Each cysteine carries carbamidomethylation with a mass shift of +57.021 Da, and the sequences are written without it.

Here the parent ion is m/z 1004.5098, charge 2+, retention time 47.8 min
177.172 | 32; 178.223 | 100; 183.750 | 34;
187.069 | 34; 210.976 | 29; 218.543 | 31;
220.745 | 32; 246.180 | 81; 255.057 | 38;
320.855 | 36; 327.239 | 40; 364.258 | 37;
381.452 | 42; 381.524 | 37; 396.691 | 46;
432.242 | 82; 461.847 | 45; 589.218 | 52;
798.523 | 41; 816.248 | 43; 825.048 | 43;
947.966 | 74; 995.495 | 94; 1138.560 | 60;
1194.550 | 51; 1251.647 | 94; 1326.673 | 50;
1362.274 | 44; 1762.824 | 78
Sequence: IGLATADDIRNWSYGEVK [0.90]
Molecular formula: C89H138N24O29; Calculated monoisotopic mass: 2007.0062 Da; Matched intensity: 43%; Cleavages seen: 6 of 17; Protein match: DNA-directed RNA polymerase subunit beta' (rpoC, A0QS66); Position in protein: 12-29; Species: Mycolicibacterium smegmatis; Precursor neutral mass: 2007.005 Da; Order not fixed by the main ion series: G2-D8, R10-W12, S13-Y14, G15-E16, V17-K18
Annotated peaks:
- 187.069: internal-AD
- 246.180: y2
- 432.242: y4
- 947.966: y17^2
- 995.495: precursor-H2O^2
- 1138.560: y9
- 1251.647: y10
- 1326.673: b12
- 1762.824: b16

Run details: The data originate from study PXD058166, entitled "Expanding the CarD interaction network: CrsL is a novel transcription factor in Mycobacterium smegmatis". Organism(s): Mycolicibacterium smegmatis. The sample: material: cells; genotype: CarD-FLAG; treatment: anhydrotetracycline induction; dose: 1 ng/mL anhydrotetracycline; time: stationary phase (24 h); medium: Middlebrook 7H9 with 0.2% glycerol and 0.05% Tween 80; extract: anti-FLAG immunoprecipitation eluate. Proteins were cut into peptides with trypsin. MS instrument: Orbitrap Fusion Lumos | fragmentation: HCD.